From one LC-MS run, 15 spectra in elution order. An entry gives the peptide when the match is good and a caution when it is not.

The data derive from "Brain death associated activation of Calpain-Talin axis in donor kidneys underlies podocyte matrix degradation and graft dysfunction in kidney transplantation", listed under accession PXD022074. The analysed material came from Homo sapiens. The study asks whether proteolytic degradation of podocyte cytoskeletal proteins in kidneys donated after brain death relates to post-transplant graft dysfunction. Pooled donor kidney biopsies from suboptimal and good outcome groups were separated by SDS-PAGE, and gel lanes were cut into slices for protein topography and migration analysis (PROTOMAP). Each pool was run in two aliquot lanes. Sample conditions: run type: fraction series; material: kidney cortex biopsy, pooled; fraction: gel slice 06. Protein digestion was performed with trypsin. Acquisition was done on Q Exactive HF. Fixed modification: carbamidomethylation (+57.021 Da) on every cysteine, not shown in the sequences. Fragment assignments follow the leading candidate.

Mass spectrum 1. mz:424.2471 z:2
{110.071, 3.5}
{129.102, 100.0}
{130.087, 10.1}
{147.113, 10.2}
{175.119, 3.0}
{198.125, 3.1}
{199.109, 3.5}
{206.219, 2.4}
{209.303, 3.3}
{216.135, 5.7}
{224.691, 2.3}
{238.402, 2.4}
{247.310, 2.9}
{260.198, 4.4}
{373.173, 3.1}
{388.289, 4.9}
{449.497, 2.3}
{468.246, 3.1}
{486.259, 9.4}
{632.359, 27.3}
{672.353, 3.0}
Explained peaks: 147.113 -> y(1) +K, 260.198 -> y(2) +L, 388.289 -> y(3) +K, 632.359 -> y(5) +DE, 216.135 -> b(2) +SK, 129.102 -> y(1)-H2O, 130.087 -> y(1)-NH3, 198.125 -> b(2)-H2O, 199.109 -> b(2)-NH3, 373.173 -> int KDE, 486.259 -> int DEKL
Candidate peptides:
1. SKDEKLK, high
Chemical formula: C36H66N10O13; Explained intensity: 87%; Cleavages seen: 4 of 6

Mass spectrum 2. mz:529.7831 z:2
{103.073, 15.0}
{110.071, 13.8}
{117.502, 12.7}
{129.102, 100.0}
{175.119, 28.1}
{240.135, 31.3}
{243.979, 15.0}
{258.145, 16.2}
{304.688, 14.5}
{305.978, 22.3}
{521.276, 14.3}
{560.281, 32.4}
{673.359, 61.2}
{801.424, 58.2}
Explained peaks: 175.119 -> y(1) +R, 673.359 -> y(5), 801.424 -> y(6) +Q, 258.145 -> b(2) +KE, 240.135 -> b(2)-H2O, 521.276 -> parent-NH3++
Candidate peptides:
1. KEQQLQER, high
2. EKQLAAENR, very low
Chemical formula: C43H75N15O16; Explained intensity: 48%; Cleavages seen: 3 of 7; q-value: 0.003

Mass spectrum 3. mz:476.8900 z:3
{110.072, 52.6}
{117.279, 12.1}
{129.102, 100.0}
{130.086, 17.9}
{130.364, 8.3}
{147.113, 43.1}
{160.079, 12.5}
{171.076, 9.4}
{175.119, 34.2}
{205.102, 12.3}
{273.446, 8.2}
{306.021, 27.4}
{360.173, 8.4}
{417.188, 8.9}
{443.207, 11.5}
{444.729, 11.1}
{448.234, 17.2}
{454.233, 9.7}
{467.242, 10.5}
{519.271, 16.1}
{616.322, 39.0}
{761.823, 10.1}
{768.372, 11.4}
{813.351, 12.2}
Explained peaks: 175.119 -> y(1) +R, 448.234 -> y(3) +IC, 519.271 -> y(4) +A, 616.322 -> y(5) +P, 813.351 -> b(8), 110.072 -> Imm-H
Candidate peptides:
1. KGHSSDSNPAICR, high
Chemical formula: C56H93N21O21S; Explained intensity: 34%; Cleavages seen: 4 of 12; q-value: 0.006

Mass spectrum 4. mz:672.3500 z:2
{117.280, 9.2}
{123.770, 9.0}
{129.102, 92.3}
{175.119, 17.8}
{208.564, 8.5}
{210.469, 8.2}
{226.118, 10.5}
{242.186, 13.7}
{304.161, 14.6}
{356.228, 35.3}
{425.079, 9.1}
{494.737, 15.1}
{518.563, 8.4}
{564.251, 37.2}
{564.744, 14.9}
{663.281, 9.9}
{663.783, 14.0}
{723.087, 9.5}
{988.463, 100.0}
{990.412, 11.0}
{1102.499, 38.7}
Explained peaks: 175.119 -> y(1) +R, 304.161 -> y(2) +E, 988.463 -> y(8), 494.737 -> y(8)++, 242.186 -> b(2) +LK, 356.228 -> b(3) +N, 226.118 -> int PQ
Candidate peptides:
1. LKNPQTQTEER, high
Chemical formula: C55H94N18O21; Explained intensity: 43%; Cleavages seen: 4 of 10; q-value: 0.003

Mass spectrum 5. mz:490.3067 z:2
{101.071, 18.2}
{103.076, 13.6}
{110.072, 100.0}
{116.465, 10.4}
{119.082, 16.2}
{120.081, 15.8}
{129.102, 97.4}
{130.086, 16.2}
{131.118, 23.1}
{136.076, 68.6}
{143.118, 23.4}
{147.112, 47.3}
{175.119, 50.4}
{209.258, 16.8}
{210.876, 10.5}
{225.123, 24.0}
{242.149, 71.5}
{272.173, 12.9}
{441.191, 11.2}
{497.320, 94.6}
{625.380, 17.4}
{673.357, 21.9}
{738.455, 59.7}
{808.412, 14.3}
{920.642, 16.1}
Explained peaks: 175.119 -> y(1) +R, 272.173 -> y(2) +P, 497.320 -> y(4) +PK, 625.380 -> y(5) +Q, 738.455 -> y(6) +L, 242.149 -> b(2) +LQ, 225.123 -> b(2)-NH3, 101.071 -> Imm-Q
Candidate peptides:
1. LQLQPKPR, very high
Chemical formula: C44H78N14O11; Explained intensity: 40%; Cleavages seen: 5 of 7; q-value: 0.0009

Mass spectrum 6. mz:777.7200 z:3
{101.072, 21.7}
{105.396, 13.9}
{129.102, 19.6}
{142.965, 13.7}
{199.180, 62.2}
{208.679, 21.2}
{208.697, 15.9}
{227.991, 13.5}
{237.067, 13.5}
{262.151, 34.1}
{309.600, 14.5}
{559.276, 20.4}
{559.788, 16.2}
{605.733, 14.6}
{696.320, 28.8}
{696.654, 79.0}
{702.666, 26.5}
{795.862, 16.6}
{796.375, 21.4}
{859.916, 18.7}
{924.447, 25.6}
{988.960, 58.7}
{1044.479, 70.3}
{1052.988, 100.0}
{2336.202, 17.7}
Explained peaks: 262.151 -> y(2) +SR, 559.276 -> y(9)++, 795.862 -> y(13)++, 859.916 -> y(14)++ +K, 924.447 -> y(15)++ +E, 988.960 -> y(16)++ +E, 1052.988 -> y(17)++ +Q, 1044.479 -> y(17)-NH3++, 199.180 -> a(2), 101.072 -> Imm-Q
Candidate peptides:
1. LIQEEKENTEQRAEEIESR, high
Chemical formula: C95H159N29O39; Explained intensity: 56%; Cleavages seen: 7 of 18; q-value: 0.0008

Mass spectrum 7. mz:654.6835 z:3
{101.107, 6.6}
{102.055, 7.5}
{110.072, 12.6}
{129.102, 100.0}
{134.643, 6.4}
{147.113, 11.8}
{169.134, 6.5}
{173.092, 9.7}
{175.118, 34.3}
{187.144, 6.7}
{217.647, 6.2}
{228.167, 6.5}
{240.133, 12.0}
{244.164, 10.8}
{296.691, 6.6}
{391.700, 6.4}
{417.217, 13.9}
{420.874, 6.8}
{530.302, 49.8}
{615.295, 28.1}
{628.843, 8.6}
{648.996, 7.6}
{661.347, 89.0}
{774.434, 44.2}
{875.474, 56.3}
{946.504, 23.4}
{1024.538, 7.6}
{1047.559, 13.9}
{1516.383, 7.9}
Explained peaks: 175.118 -> y(1) +R, 417.217 -> y(3) +QN, 530.302 -> y(4) +L, 661.347 -> y(5) +M, 774.434 -> y(6) +L, 875.474 -> y(7) +T, 946.504 -> y(8) +A, 1047.559 -> y(9) +T, 615.295 -> b(5), 240.133 -> b(2)-H2O, 101.107 -> a(1), 648.996 -> parent-NH3+++, 173.092 -> int TA, 102.055 -> Imm-E
Candidate peptides:
1. KEEEVKTATATLMLQNR, very high
Chemical formula: C82H144N24O29S; Explained intensity: 65%; Cleavages seen: 9 of 16; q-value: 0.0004

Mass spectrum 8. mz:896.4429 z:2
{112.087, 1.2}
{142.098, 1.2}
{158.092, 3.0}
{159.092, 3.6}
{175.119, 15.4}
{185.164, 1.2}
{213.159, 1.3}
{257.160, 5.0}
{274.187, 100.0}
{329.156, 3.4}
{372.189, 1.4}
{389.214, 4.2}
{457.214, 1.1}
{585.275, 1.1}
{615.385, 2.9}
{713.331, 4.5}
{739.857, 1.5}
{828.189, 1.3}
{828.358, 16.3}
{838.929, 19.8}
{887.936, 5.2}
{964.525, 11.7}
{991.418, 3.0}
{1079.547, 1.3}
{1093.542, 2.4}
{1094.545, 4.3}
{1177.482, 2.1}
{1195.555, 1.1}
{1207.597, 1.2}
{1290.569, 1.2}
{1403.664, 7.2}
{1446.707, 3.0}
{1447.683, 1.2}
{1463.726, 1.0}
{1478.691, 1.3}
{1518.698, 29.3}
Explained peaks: 175.119 -> y(1) +R, 274.187 -> y(2) +V, 389.214 -> y(3) +D, 615.385 -> y(5) +LI, 964.525 -> y(7) +YW, 1079.547 -> y(8) +D, 1207.597 -> y(9) +Q, 1463.726 -> y(11) +QQ, 838.929 -> y(13)++ +GR, 329.156 -> b(3) +DGR, 457.214 -> b(4) +Q, 585.275 -> b(5) +Q, 713.331 -> b(6) +Q, 828.358 -> b(7) +D, 991.418 -> b(8) +Y, 1290.569 -> b(10) +WL, 1403.664 -> b(11) +I, 1518.698 -> b(12) +D, 158.092 -> y(1)-NH3, 257.160 -> y(2)-NH3, 372.189 -> y(3)-NH3, 1446.707 -> y(11)-NH3, 887.936 -> parent-NH3++, 112.087 -> Imm-R-NH3, 159.092 -> Imm-W
Candidate peptides:
1. DGRQQQDYWLIDVR, very high
Chemical formula: C78H118N24O25; Explained intensity: 93%; Cleavages seen: 12 of 13; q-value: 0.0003

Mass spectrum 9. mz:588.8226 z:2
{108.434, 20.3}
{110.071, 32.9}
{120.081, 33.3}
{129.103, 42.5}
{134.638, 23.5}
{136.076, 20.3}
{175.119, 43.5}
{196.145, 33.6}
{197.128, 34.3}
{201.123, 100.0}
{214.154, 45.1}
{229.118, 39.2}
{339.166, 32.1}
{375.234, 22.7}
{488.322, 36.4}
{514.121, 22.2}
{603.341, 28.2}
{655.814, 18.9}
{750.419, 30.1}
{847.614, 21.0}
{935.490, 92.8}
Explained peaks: 175.119 -> y(1) +R, 375.234 -> y(3) +SL, 488.322 -> y(4) +I, 603.341 -> y(5) +D, 750.419 -> y(6) +F, 935.490 -> y(8) +NA, 339.166 -> b(3)-NH3, 214.154 -> a(2), 201.123 -> int IS, 229.118 -> int DI, 120.081 -> Imm-F
Candidate peptides:
1. QLNAFDISLR, very high
Chemical formula: C52H85N15O16; Explained intensity: 65%; Cleavages seen: 6 of 9; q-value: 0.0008

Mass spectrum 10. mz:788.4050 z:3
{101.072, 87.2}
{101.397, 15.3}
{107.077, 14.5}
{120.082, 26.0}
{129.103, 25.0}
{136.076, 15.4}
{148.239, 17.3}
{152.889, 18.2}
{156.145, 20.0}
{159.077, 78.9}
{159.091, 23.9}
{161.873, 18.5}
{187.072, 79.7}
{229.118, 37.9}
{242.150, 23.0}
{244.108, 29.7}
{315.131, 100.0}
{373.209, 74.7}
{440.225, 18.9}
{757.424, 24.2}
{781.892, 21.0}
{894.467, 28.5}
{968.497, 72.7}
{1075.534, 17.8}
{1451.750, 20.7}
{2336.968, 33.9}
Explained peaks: 373.209 -> y(3) +PEK, 757.424 -> y(6) +ERV, 1451.750 -> y(12), 968.497 -> y(16)++, 187.072 -> b(2) +DA, 315.131 -> b(3) +Q, 129.103 -> y(1)-H2O, 781.892 -> y(13)-NH3++, 159.077 -> a(2), 229.118 -> int VE, 242.150 -> int QI, 244.108 -> int GW, 101.072 -> Imm-Q, 159.091 -> Imm-W
Candidate peptides:
1. DAQIGWIQTVEDLHERVPEK, high
Chemical formula: C104H163N29O34; Explained intensity: 74%; Cleavages seen: 6 of 19; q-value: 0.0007

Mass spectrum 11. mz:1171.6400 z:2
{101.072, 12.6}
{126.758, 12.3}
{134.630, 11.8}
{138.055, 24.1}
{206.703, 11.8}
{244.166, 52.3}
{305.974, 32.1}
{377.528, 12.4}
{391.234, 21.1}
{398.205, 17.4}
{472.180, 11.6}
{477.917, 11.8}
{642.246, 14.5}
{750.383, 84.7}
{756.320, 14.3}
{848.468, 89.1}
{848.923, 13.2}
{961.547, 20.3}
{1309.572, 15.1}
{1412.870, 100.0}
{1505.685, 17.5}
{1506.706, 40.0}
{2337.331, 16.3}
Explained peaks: 848.468 -> y(8), 961.547 -> y(9) +I, 1412.870 -> y(13), 398.205 -> b(5)-H2O
Candidate peptides:
1. SGSLAVDNADPILKIPFASLASR, low

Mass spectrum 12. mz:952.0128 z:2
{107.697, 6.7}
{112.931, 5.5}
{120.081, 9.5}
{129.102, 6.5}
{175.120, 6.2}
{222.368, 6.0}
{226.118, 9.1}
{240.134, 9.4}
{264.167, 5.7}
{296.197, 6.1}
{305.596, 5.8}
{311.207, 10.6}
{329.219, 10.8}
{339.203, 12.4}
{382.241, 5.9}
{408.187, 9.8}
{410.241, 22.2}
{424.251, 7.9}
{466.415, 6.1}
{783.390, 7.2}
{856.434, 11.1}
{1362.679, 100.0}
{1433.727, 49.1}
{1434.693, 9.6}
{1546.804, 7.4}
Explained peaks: 175.120 -> y(1) +R, 856.434 -> y(7), 1362.679 -> y(11), 1433.727 -> y(12) +A, 1546.804 -> y(13) +I, 226.118 -> b(3)-H2O, 339.203 -> b(4)-H2O, 129.102 -> a(2), 120.081 -> Imm-F
Candidate peptides:
1. VGSIIAPYFVYLGAYNR, high
Chemical formula: C92H135N21O23; Explained intensity: 61%; Cleavages seen: 5 of 16; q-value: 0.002

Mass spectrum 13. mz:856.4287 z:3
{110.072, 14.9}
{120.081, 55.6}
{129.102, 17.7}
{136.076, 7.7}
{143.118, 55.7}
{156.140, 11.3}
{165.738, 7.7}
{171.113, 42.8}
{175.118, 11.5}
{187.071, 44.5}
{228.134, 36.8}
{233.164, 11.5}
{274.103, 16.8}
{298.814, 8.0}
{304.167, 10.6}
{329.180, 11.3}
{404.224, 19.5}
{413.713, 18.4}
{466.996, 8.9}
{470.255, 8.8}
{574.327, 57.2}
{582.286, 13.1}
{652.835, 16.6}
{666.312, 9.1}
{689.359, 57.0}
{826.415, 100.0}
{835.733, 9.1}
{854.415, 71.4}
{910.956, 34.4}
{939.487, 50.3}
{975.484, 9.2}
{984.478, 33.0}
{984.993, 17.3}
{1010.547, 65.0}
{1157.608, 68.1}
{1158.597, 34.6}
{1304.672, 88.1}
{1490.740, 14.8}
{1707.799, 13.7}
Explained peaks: 175.118 -> y(1) +R, 404.224 -> y(4) +SAA, 574.327 -> y(6) +AV, 689.359 -> y(7) +D, 826.415 -> y(8) +H, 413.713 -> y(8)++, 939.487 -> y(9) +I, 470.255 -> y(9)++, 1010.547 -> y(10) +A, 1157.608 -> y(11) +F, 1304.672 -> y(12) +F, 652.835 -> y(12)++, 1707.799 -> y(16), 854.415 -> y(16)++, 910.956 -> y(17)++ +L, 984.478 -> y(18)++ +F, 171.113 -> b(2) +GL, 228.134 -> b(3) +G, 975.484 -> y(18)-H2O++, 582.286 -> b(7)-H2O, 143.118 -> a(2), 187.071 -> int GE, 274.103 -> int GES, 304.167 -> int GVF, 329.180 -> int AVSA, 110.072 -> Imm-H, 120.081 -> Imm-F
Candidate peptides:
1. GLGESGVFLGCSVFFAIHDAVSAAR, very high
Chemical formula: C115H175N31O34S; Explained intensity: 87%; Cleavages seen: 14 of 24; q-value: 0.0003

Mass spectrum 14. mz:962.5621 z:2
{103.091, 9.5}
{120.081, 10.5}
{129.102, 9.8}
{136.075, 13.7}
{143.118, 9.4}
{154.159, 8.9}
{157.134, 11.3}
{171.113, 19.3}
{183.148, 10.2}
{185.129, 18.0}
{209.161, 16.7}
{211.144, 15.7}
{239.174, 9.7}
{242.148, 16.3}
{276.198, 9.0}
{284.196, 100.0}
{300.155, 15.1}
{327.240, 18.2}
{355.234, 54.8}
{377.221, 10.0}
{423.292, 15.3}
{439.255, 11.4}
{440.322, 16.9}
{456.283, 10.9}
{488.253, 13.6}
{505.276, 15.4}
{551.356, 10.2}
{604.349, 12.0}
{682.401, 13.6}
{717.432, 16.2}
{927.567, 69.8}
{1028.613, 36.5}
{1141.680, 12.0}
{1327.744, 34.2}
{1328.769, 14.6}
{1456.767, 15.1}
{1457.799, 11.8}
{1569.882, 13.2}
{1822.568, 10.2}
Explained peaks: 377.221 -> y(3) +MVK, 505.276 -> y(4) +Q, 604.349 -> y(5) +V, 717.432 -> y(6) +L, 927.567 -> y(8) +PI, 1028.613 -> y(9) +T, 1141.680 -> y(10) +L, 1327.744 -> y(12) +GE, 1569.882 -> y(14) +LE, 171.113 -> b(2) +GL, 284.196 -> b(3) +L, 355.234 -> b(4) +A, 129.102 -> y(1)-H2O, 488.253 -> y(4)-NH3, 143.118 -> a(2), 327.240 -> a(4), 157.134 -> int LA-CO, 183.148 -> int PI-CO, 185.129 -> int LA, 211.144 -> int PI, 300.155 -> int LEG, 551.356 -> int PILVQ
Candidate peptides:
1. GLLALEGELTPILVQMVK, very high
Chemical formula: C88H154N20O25S; Explained intensity: 71%; Cleavages seen: 11 of 17; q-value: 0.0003

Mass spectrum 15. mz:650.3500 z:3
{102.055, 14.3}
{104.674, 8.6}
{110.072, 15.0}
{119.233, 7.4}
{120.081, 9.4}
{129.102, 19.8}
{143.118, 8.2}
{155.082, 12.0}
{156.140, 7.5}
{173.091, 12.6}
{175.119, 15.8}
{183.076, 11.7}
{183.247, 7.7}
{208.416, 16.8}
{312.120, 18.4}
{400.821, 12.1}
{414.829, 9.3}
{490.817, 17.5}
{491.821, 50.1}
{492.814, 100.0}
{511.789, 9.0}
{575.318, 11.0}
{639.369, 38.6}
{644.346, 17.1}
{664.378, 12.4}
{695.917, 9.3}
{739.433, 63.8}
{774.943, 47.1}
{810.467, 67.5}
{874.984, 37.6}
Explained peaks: 175.119 -> y(1) +R, 664.378 -> y(6), 575.318 -> y(10)++, 639.369 -> y(11)++ +K, 695.917 -> y(12)++ +I, 739.433 -> y(13)++ +S, 774.943 -> y(14)++ +A, 810.467 -> y(15)++ +A, 874.984 -> y(16)++ +E, 183.076 -> b(2)-H2O, 312.120 -> b(3)-H2O, 102.055 -> a(1), 173.091 -> a(2), 644.346 -> parent-H2O+++, 120.081 -> Imm-F
Candidate peptides:
1. EAEAASIKIRTDAGFTLR, high
Chemical formula: C84H141N25O28; Explained intensity: 56%; Cleavages seen: 9 of 17; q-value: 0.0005